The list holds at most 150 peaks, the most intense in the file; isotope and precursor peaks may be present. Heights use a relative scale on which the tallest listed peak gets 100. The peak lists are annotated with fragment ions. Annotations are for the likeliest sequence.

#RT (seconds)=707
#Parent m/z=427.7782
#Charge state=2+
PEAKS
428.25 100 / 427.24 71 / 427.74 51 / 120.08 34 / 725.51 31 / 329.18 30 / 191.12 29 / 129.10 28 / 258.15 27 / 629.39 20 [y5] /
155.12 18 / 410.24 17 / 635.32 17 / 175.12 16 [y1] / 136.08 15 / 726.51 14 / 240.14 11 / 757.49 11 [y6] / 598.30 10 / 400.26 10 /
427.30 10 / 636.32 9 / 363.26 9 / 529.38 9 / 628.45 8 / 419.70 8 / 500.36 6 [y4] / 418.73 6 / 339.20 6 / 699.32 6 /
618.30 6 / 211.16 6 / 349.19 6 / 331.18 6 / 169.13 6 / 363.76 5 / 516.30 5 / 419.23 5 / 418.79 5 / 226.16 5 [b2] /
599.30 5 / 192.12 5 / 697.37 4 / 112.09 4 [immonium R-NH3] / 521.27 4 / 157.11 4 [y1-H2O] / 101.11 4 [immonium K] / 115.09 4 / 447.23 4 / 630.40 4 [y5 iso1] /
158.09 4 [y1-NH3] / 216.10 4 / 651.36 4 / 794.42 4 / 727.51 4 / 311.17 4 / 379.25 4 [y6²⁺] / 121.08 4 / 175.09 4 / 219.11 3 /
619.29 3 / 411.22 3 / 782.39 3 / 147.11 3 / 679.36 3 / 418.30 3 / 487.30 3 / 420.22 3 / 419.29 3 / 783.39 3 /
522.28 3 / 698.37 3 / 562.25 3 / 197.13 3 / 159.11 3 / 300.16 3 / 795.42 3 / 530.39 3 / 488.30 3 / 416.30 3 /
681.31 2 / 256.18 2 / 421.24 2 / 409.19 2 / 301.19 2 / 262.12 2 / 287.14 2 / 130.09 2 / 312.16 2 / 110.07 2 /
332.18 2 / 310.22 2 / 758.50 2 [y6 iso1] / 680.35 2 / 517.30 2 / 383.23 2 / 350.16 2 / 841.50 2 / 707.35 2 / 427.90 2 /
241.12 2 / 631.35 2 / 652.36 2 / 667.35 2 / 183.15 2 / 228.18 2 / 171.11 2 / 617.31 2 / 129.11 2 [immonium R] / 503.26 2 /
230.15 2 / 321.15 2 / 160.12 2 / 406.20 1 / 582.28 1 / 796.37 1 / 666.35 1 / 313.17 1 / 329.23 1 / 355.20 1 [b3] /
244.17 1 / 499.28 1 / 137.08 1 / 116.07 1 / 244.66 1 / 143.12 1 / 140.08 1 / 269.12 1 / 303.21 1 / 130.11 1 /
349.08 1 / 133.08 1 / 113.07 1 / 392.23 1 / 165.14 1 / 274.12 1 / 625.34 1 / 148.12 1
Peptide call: PKEVLIR
Estimated confidence: moderate, 75%

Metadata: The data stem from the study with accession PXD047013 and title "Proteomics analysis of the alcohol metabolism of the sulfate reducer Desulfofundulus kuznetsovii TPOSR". The analysed material came from Desulfofundulus sp. TPOSR. The sample: strain: TPOSR (DSM 110707); genome: GCF_011393055.1; material: cells; treatment: lactate (20 mM) as electron donor; time: mid-exponential phase. Peptides were generated by digestion with trypsin. Acquisition: HCD on Orbitrap Exploris 480.